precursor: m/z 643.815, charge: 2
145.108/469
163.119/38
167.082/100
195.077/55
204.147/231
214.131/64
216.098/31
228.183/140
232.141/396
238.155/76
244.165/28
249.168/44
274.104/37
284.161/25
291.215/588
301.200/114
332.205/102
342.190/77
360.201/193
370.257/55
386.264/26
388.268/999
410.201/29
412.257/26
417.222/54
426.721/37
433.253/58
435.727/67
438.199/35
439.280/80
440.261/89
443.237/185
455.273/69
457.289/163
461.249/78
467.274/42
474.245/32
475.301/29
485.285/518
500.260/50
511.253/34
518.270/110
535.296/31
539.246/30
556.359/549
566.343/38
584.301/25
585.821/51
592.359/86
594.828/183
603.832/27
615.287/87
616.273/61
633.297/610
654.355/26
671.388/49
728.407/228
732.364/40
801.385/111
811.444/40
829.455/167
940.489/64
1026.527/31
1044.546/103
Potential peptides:
1. [+144.1021]-SQTGDVS[+79.9663]PK[+144.1021] (near certain)
Theoretical neutral mass: 1285.6159 Da; Intensity explained: 71%; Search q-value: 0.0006; Precursor neutral mass: 1285.615 Da; Stretches of unproven order: none
Fragment matches:
y(2)	388.27
b(5)	633.30
y(1)	291.22
y(4)-H3PO4	556.36
intact tag	145.11
b(1)	232.14
a(1)	204.15
y(6)-H3PO4	728.41
b(2)	360.20
b(3)-H2O	443.24
parent-H3PO4^2	594.83
y(7)-H3PO4	829.46
y(3)-H3PO4	457.29
b(7)-H3PO4	801.39
b(4)	518.27
a(2)	332.21
b(5)-H2O	615.29
b(3)	461.25
b(2)-H2O	342.19
b(5)-NH3	616.27
a(3)	433.25
y(2)-H2O	370.26
b(4)-H2O	500.26
y(5)-H3PO4	671.39
b(6)	732.36
internal TGD	274.10

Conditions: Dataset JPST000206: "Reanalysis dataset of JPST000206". The specimen is from Homo sapiens. Recorded for this sample: strain: HCT116; material: cells; extract: IMAC phosphopeptide enrichment; itraq mix: metastatic clone (116, 117) and non-metastatic parent clone (114, 115). The peptides come from proteins digested with trypsin. Measured on LTQ Orbitrap Velos.